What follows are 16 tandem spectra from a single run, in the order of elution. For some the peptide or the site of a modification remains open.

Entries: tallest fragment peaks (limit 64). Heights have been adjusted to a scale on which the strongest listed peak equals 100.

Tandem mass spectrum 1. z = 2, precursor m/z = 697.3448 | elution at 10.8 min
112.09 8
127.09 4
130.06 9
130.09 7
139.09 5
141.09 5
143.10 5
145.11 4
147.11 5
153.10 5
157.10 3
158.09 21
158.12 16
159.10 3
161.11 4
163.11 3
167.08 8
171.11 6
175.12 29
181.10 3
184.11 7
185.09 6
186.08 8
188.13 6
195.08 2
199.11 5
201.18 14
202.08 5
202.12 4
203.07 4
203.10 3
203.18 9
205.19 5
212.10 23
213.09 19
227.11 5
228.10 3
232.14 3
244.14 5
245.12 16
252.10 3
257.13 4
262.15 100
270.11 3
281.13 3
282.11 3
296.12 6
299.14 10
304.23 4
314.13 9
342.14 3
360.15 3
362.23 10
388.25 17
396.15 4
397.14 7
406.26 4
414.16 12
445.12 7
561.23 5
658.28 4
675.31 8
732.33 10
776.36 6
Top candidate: (+304.21)-TPDTPNSDSR - 0.99
Calculated mass: 1392.6788 Da | Precursor error: -2.7 ppm
Interpreted peaks:
Imm-R-NH3 112.09
y1-NH3 158.09
y1 175.12
y2-H2O 244.14
y2-NH3 245.12
y2 262.15
int(PNS-H2O) 281.13
int(PDT-H2O) 296.12
int(PNS) 299.14
int(PDT) 314.13
y3-NH3 360.15
b1 406.26
int(PNSD) 414.16
y5-NH3 561.23
y6-NH3 658.28
y6 675.31
y7 776.36

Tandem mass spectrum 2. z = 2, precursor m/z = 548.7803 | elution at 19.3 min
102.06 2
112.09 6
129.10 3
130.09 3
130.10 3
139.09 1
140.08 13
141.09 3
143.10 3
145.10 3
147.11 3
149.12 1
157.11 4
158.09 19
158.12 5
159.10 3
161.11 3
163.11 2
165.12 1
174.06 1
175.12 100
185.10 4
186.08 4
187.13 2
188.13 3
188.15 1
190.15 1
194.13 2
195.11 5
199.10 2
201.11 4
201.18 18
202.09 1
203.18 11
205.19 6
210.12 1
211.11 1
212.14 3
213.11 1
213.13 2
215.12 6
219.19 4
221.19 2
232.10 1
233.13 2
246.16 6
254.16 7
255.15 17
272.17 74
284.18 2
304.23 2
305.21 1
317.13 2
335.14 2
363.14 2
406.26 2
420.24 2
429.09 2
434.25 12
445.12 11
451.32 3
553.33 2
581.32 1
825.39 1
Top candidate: no peptide assigned

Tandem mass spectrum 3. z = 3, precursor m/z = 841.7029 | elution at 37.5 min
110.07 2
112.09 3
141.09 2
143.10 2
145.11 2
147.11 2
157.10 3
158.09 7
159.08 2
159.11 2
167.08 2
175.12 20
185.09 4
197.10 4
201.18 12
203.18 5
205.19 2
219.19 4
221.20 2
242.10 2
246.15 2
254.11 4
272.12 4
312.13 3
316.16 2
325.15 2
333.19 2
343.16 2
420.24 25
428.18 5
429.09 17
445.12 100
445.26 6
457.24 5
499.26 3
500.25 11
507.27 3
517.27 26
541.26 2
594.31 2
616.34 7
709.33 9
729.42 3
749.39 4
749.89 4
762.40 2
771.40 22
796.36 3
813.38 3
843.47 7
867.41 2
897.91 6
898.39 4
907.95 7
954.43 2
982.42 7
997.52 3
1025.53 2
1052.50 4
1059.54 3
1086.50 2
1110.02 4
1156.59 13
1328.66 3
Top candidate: no reliable match

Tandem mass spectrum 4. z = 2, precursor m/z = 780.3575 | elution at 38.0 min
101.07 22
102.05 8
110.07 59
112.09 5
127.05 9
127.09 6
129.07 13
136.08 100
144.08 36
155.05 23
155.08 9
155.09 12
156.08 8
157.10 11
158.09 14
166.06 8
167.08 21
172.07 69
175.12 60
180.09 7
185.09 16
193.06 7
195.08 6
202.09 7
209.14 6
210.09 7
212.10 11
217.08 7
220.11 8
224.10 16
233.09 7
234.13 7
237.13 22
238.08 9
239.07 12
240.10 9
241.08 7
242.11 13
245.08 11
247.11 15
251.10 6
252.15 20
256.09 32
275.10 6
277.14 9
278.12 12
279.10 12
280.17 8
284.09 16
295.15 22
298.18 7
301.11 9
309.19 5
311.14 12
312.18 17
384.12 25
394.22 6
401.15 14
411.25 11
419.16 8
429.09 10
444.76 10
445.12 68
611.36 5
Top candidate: unidentified

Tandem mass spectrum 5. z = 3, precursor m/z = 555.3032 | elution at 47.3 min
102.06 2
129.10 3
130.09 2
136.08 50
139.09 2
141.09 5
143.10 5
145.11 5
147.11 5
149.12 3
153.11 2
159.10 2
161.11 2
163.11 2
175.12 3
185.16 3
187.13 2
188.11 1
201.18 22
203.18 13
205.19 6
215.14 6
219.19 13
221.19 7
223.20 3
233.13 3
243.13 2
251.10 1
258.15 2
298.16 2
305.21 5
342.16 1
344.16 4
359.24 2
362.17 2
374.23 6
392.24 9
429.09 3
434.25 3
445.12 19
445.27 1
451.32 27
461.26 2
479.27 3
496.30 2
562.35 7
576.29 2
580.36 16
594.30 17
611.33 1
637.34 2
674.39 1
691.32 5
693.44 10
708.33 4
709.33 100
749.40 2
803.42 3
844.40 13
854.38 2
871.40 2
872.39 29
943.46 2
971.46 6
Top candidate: (+304.21)-SSDDYVLEK(+304.21) - 0.99
Calculated mass: 1662.8926 Da | Precursor error: -2.9 ppm
Interpreted peaks:
Imm-E 102.06
Imm-Y 136.08
int(LE-CO) 215.14
int(LE) 243.13
tag ion 305.21
b1 392.24
y1 451.32
b2-H2O 461.26
b2 479.27
y2-H2O 562.35
b3-H2O 576.29
y2 580.36
b3 594.30
b4-H2O 691.32
y3 693.44
b4 709.33
a5 844.40
b5-H2O 854.38
b5 872.39
a6 943.46
b6 971.46

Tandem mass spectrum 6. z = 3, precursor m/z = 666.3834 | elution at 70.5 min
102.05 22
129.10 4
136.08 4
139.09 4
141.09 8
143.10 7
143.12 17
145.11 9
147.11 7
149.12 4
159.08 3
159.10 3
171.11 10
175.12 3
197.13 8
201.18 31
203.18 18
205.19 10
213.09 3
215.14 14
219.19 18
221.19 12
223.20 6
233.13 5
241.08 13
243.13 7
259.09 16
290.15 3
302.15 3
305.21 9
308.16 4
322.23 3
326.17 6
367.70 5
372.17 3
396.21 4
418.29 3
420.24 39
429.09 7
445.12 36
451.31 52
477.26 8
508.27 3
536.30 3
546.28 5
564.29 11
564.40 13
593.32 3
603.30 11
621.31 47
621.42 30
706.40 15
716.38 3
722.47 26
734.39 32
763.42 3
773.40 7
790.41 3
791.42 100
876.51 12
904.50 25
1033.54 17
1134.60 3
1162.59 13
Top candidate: (+304.21)-DGSGLGLEEITGLK(+304.21) - 0.99
Calculated mass: 1996.1302 Da | Precursor error: -0.9 ppm
Interpreted peaks:
Imm-E 102.05
int(GL-CO) 143.12
int(TG) 159.08
int(GL) 171.11
int(IT-H2O) 197.13
int(IT) 215.14
int(EE-H2O) 241.08
int(LE) 243.13
int(EE) 259.09
tag ion 305.21
int(LEE) 372.17
b1 420.24
y1 451.31
b2 477.26
a3 536.30
b3-H2O 546.28
b3 564.29
y2 564.40
a4 593.32
b4-H2O 603.30
b4 621.31
y3 621.42
a5 706.40
b5-H2O 716.38
y4 722.47
b5 734.39
a6 763.42
b6-H2O 773.40
b6 791.42
a7 876.51
b7 904.50
b8 1033.54
a9 1134.60
b9 1162.59

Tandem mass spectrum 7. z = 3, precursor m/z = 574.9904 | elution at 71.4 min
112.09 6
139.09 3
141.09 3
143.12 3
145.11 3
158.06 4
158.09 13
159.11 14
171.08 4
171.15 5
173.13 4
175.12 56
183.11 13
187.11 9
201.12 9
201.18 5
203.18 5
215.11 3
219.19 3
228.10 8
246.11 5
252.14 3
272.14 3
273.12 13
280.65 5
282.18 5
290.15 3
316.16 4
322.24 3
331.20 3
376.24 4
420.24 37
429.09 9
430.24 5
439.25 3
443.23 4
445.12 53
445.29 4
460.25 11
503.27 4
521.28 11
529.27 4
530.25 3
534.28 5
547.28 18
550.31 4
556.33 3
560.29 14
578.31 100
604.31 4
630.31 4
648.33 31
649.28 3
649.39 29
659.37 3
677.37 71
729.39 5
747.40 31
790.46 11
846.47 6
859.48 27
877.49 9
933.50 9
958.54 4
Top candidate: (+304.21)-DTGVISVVTSGLDR - 0.99
Calculated mass: 1721.9466 Da | Precursor error: +1.6 ppm
Interpreted peaks:
Imm-R-NH3 112.09
y1-NH3 158.09
int(SV-CO) 159.11
int(IS-CO) 173.13
y1 175.12
int(IS-H2O) 183.11
int(SV) 187.11
int(IS) 201.12
int(TSG-H2O) 228.10
int(TSG) 246.11
y2-H2O 272.14
y2-NH3 273.12
y2 290.15
y6-NH3^2 316.16
b1 420.24
y4-NH3 443.23
y4 460.25
b2-H2O 503.27
b2 521.28
y5-H2O 529.27
y5-NH3 530.25
y5 547.28
a3 550.31
b3-H2O 560.29
b3 578.31
y6-H2O 630.31
y6 648.33
a4 649.39
b4-H2O 659.37
b4 677.37
y7-H2O 729.39
y7 747.40
b5 790.46
y8 846.47
b6-H2O 859.48
b6 877.49
y9 933.50
b7-H2O 958.54

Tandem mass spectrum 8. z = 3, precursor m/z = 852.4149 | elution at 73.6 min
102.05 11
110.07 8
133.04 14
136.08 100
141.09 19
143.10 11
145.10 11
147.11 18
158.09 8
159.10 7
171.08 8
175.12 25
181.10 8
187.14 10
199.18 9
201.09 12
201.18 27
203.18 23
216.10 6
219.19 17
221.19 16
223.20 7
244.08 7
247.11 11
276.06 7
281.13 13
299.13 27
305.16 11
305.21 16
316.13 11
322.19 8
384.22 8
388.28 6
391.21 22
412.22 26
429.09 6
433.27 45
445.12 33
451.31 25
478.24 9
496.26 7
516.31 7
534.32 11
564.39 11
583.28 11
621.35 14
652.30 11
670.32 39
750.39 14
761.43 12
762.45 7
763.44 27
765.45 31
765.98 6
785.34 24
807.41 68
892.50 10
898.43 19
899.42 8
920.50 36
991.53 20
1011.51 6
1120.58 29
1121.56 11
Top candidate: (+304.21)-QTSEGLAEYC(+57.02)TLIDSSSSFR - 0.99
Calculated mass: 2554.2164 Da | Precursor error: +2.5 ppm
Interpreted peaks:
Imm-E 102.05
Imm-C(cam) 133.04
Imm-Y 136.08
y1-NH3 158.09
y1 175.12
int(AE) 201.09
y2-NH3 305.16
tag ion 305.21
y2 322.19
y3-H2O 391.21
b1 433.27
y4-H2O 478.24
y4 496.26
b2-H2O 516.31
b2 534.32
y5 583.28
b3 621.35
y6-H2O 652.30
y6 670.32
b4 750.39
y7 785.34
b5 807.41
a6 892.50
y8 898.43
y8 M+1 899.42
b6 920.50
b7 991.53
y9 1011.51
b8 1120.58
b8 M+1 1121.56

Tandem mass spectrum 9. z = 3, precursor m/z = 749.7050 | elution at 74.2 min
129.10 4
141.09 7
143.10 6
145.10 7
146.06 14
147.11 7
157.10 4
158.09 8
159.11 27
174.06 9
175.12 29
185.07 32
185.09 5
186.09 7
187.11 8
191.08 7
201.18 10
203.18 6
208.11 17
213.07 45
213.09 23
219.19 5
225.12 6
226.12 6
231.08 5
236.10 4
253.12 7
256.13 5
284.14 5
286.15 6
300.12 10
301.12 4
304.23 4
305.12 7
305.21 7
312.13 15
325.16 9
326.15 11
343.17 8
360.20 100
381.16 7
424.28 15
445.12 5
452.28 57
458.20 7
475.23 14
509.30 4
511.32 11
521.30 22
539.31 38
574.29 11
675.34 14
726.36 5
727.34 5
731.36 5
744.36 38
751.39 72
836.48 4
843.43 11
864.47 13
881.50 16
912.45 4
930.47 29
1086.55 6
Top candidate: no confident match

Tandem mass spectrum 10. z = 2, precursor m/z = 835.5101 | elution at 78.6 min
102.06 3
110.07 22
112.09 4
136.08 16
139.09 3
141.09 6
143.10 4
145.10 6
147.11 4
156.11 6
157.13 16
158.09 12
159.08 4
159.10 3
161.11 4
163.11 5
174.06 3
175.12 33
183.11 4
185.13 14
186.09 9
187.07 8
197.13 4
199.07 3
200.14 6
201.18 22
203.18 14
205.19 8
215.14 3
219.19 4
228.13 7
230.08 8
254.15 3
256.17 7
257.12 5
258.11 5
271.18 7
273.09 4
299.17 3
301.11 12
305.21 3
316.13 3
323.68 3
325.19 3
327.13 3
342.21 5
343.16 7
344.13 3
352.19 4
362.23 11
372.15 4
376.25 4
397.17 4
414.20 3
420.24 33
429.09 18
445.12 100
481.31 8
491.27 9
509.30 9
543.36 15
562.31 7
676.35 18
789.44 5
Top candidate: unknown

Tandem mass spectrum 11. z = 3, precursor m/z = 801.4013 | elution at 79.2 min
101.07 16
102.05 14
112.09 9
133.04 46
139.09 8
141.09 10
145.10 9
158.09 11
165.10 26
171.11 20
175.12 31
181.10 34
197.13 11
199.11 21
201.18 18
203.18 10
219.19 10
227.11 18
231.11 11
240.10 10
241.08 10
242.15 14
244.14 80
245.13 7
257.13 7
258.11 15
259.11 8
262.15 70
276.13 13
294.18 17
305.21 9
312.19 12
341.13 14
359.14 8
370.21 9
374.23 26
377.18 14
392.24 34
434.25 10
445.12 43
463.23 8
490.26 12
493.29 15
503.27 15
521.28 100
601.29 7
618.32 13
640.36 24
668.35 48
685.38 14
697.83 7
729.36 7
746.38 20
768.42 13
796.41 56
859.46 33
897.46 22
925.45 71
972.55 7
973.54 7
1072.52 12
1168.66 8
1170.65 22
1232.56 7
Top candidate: (+304.21)-SEFQEFC(+57.02)PTILQQLDSR - 0.99
Calculated mass: 2401.1891 Da | Precursor error: -2.9 ppm
Interpreted peaks:
Imm-Q 101.07
Imm-E 102.05
Imm-R-NH3 112.09
Imm-C(cam) 133.04
y1-NH3 158.09
int(PT-CO) 171.11
y1 175.12
int(PT-H2O) 181.10
int(PT) 199.11
int(QE-H2O) 240.10
int(LQ) 242.15
y2-H2O 244.14
y2-NH3 245.13
int(QQ) 257.13
int(QE) 258.11
y2 262.15
int(FQ) 276.13
int(PTI-H2O) 294.18
tag ion 305.21
int(PTI) 312.19
int(C(+57.02)PT-H2O) 341.13
int(C(+57.02)PT) 359.14
int(LQQ) 370.21
y3 377.18
b1 392.24
y4 490.26
a2 493.29
b2-H2O 503.27
b2 521.28
y5-NH3 601.29
y5 618.32
a3 640.36
b3 668.35
y6-NH3 729.36
y6 746.38
a4 768.42
b4 796.41
y7 859.46
a5 897.46
b5 925.45
y8 972.55
b6 1072.52
y10 1170.65
b7 1232.56

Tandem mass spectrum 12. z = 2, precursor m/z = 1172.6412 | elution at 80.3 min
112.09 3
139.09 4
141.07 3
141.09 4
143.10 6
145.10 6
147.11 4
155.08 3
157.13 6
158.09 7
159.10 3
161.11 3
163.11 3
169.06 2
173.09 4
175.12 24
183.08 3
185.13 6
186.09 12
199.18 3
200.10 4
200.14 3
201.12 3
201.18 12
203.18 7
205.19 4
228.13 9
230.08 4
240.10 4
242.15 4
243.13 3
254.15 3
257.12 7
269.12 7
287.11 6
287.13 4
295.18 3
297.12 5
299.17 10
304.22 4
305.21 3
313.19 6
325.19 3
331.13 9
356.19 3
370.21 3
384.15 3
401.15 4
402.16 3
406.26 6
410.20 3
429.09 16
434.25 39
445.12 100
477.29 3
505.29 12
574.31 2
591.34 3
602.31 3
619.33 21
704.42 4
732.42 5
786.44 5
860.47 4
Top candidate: (+304.21)-EANLQALIATGGDINAAIER - 0.90
Calculated mass: 2343.2701 Da | Precursor error: -1.0 ppm
Interpreted peaks:
Imm-R-NH3 112.09
y1-NH3 158.09
y1 175.12
int(GGD) 230.08
int(NAA) 257.12
y2-NH3 287.13
int(ANL) 299.17
tag ion 305.21
int(LQA) 313.19
int(TGGD) 331.13
int(NLQ) 356.19
int(INAA) 370.21
a1 406.26
b1 434.25
a2 477.29
b2 505.29
a3 591.34
b3-NH3 602.31
b3 619.33
a4 704.42
b4 732.42
y7 786.44
b5 860.47

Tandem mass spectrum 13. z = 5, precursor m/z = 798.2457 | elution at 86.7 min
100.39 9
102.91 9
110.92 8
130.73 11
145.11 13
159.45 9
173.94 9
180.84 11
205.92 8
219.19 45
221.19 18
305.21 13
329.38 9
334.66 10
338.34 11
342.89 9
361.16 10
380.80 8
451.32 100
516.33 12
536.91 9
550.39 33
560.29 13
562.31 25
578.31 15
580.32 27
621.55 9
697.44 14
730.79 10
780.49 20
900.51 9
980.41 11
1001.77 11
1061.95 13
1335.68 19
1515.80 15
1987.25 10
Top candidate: unidentified

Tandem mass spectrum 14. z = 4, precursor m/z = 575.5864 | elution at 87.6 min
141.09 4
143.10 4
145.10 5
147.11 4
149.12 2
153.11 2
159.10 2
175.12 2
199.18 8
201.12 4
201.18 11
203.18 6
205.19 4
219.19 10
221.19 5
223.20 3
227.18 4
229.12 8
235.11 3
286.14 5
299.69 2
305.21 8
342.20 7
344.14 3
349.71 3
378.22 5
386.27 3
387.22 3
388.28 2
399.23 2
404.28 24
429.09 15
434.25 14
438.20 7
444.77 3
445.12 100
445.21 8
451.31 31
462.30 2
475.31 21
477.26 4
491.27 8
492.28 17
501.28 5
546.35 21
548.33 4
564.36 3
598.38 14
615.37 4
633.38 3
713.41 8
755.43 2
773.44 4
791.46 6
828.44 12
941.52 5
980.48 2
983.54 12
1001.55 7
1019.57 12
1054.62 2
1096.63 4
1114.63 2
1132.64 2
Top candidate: (+304.21)-VAASTGIDLLLLDDFK(+304.21) - 0.99
Calculated mass: 2298.3296 Da | Precursor error: -5.7 ppm
Interpreted peaks:
int(GID) 286.14
y2^2 299.69
tag ion 305.21
int(IDL) 342.20
int(LDD) 344.14
int(GIDL) 399.23
b1 404.28
y1 451.31
b2 475.31
b3 546.35
y2 598.38
b4-H2O 615.37
b4 633.38
y3 713.41
b6-H2O 773.44
b6 791.46
y4 828.44
y5 941.52
b8-H2O 1001.55
b8 1019.57
b9-H2O 1114.63
b9 1132.64

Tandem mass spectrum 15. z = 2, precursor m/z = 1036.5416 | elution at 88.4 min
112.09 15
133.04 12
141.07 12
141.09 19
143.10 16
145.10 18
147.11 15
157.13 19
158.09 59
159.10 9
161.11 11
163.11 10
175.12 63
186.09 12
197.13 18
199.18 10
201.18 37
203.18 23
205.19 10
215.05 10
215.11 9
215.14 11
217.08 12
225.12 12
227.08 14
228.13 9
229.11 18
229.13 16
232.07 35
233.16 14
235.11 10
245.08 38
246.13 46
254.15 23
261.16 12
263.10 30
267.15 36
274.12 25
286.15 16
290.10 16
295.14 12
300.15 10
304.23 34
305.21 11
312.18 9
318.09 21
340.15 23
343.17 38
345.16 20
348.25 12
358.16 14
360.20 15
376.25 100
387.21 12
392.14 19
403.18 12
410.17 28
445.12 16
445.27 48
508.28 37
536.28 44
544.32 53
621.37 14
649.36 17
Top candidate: (+304.21)-AC(+57.02)LIFFDEIDAIGGAR - 0.90
Calculated mass: 2071.0715 Da | Precursor error: -1.4 ppm
Interpreted peaks:
Imm-R-NH3 112.09
Imm-C(cam) 133.04
y1-NH3 158.09
y1 175.12
int(GGA) 186.09
int(IGG) 228.13
y2-NH3 229.13
y3-NH3 286.15
int(IDA) 300.15
tag ion 305.21
int(DEI-H2O) 340.15
y4-NH3 343.17
a1 348.25
int(DEI) 358.16
y4 360.20
b1 376.25
int(C(+57.02)LI) 387.21
int(FDE) 392.14
int(FFD) 410.17
a2 508.28
b2 536.28
y6 544.32
a3 621.37
b3 649.36

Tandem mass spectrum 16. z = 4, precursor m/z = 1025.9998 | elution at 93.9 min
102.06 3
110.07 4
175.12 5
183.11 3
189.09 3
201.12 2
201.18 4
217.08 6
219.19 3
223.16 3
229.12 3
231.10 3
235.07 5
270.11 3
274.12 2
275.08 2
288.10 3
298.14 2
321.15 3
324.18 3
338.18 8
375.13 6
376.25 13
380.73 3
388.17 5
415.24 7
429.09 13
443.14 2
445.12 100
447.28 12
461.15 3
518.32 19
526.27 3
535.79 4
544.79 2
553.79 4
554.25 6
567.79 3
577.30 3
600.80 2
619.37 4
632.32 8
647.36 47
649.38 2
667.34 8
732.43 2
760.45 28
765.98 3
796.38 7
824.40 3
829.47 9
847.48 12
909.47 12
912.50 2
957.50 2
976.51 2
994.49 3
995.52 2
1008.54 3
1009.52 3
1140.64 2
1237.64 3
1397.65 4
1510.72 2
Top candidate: (+304.21)-AAAEISM(+15.99)GTEVSEEDIC(+57.02)NILHLC(+57.02)TQVIEISEYR - 0.99
Calculated mass: 4099.9695 Da | Precursor error: +0.1 ppm
Interpreted peaks:
Imm-E 102.06
Imm-H 110.07
y1 175.12
int(IS-H2O) 183.11
int(SE-CO) 189.09
int(IS) 201.12
int(SE) 217.08
int(EV) 229.12
int(TE) 231.10
int(SM(+15.99)) 235.07
int(IC(+57.02)) 274.12
int(C(+57.02)N) 275.08
y2-NH3 321.15
y2 338.18
b1 376.25
int(IC(+57.02)N) 388.17
b2 447.28
int(SEED) 461.15
b3 518.32
y4 554.25
a4 619.37
b4 647.36
y5 667.34
b5 760.45
y6 796.38
y13^2 824.40
b6-H2O 829.47
b6 847.48
y7 909.47
b7-H2O 976.51
b7 994.49
y8 1008.54
y10 1237.64
y11 1397.65
y12 1510.72

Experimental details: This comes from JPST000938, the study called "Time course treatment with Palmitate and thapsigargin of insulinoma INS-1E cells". The specimen is from Rattus rattus. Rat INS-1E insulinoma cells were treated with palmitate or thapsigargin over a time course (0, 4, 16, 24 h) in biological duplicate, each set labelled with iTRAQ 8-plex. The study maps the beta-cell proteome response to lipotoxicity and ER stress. The digesting enzyme was trypsin. Peptides were fragmented with HCD and the spectra were recorded on LTQ Orbitrap Velos.